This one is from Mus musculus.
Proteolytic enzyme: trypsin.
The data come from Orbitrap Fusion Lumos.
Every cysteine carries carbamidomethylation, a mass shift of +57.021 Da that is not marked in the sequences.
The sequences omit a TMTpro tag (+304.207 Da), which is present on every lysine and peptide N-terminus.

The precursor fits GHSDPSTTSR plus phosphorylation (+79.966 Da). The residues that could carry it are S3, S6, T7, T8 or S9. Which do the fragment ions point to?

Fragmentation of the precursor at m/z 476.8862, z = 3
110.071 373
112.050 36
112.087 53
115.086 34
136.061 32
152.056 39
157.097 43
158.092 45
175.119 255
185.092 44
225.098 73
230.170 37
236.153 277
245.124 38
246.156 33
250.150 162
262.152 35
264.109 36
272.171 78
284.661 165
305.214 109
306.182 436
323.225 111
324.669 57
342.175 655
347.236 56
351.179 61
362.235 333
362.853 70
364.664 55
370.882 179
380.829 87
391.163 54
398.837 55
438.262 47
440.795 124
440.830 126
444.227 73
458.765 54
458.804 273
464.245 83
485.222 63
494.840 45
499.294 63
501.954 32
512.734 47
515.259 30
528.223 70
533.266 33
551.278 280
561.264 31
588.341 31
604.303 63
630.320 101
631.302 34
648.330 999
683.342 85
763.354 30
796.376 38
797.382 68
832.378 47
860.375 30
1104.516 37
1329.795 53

Ion evidence (y6²⁺ at 324.669, y5 at 551.278 and y6 at 648.330) fits S3, not S6. Ion(s) y4 at 464.245, y5 at 551.278 and y6 at 648.330: match for S3, no match for T7. The fragment evidence, y4 at 464.245, y5 at 551.278 and y6 at 648.330, agrees with S3 but not with T8. The modification is on S3: GHS[Phospho]DPSTTSR.

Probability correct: 0.99
Ion assignments: imm. H = 110.071 | imm. R-NH3 = 112.087 | internal-PS-CO = 157.097 | y1-NH3 = 158.092 | y1 = 175.119 | internal-PS = 185.092 | y2-NH3 = 245.124 | b2²⁺ = 250.150 | y2 = 262.152 | b3-H3PO4²⁺ = 284.661 | intact tag = 305.214 | y6²⁺ = 324.669 | b4-H3PO4²⁺ = 342.175 | b1 = 362.235 | b4²⁺ = 391.163 | parent-H3PO4³⁺ = 444.227 | y4 = 464.245 | y9-H3PO4²⁺ = 485.222 | b2 = 499.294 | y5-H2O = 533.266 | y5 = 551.278 | y6-H2O = 630.320 | y6-NH3 = 631.302 | y6 = 648.330 | b4-H3PO4 = 683.342 | y7 = 763.354 | y8-H3PO4 = 832.378